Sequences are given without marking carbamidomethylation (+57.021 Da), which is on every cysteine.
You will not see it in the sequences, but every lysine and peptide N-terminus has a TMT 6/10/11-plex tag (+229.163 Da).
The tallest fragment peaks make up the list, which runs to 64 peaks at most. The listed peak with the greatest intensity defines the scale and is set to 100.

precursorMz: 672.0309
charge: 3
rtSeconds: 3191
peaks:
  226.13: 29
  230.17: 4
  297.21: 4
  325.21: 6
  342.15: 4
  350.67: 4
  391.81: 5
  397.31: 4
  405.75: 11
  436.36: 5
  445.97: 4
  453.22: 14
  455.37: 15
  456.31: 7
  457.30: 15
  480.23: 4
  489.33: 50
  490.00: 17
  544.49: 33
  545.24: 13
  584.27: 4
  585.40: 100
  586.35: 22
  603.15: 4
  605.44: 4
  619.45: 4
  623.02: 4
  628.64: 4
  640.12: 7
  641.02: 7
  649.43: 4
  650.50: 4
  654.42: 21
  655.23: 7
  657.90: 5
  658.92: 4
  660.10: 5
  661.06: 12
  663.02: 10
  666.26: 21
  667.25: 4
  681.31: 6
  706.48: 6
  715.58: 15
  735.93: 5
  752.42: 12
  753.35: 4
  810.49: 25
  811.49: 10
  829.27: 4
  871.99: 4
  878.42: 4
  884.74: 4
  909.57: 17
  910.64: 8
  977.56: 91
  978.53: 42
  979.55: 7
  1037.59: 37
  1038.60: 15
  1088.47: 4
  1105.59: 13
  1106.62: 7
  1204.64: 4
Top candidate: QVQPQVQPQAHSQGPR
Match confidence: confident
Modifications: only the fixed ones
Formula: C83[13C]4H141N28[15N]O26
Monoisotopic mass: 2013.0707 Da
Precursor mass error: +0.1 ppm
Matched intensity: 72%
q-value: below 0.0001
Protein match: Cip1-interacting zinc finger protein (CIZ1, Q9ULV3)
Protein's organism: Homo sapiens
Measured neutral mass: 2013.071 Da
Annotation:
m/z 405.75: b5(2+)
m/z 455.37: b6(2+)
m/z 457.30: y4 or b2
m/z 489.33: y9(2+)
m/z 544.49: y5 or y10-H2O(2+)
m/z 585.40: b3
m/z 586.35: b3 13C
m/z 623.02: b9-H2O(2+)
m/z 654.42: a4
m/z 666.26: p-H2O(3+)
m/z 681.31: y6
m/z 715.58: y13(2+)
m/z 735.93: b11(2+)
m/z 752.42: y7
m/z 753.35: y7 13C
m/z 810.49: b5
m/z 811.49: b5 13C
m/z 871.99: b14(2+)
m/z 909.57: b6
m/z 910.64: b6 13C
m/z 977.56: y9
m/z 978.53: y9 13C
m/z 1037.59: b7
m/z 1038.60: b7 13C
m/z 1105.59: y10
m/z 1106.62: y10 13C
m/z 1204.64: y11

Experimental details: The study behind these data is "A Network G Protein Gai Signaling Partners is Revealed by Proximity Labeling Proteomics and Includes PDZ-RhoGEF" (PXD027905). Species sampled: Homo sapiens. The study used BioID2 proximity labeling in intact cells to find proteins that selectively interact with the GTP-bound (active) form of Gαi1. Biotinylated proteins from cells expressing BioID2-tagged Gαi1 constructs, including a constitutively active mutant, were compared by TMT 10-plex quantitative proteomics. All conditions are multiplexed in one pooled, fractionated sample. Digestion enzyme: trypsin. These are CID spectra acquired on Orbitrap Fusion. MS2 resolution: low (0.5 m/z tolerance).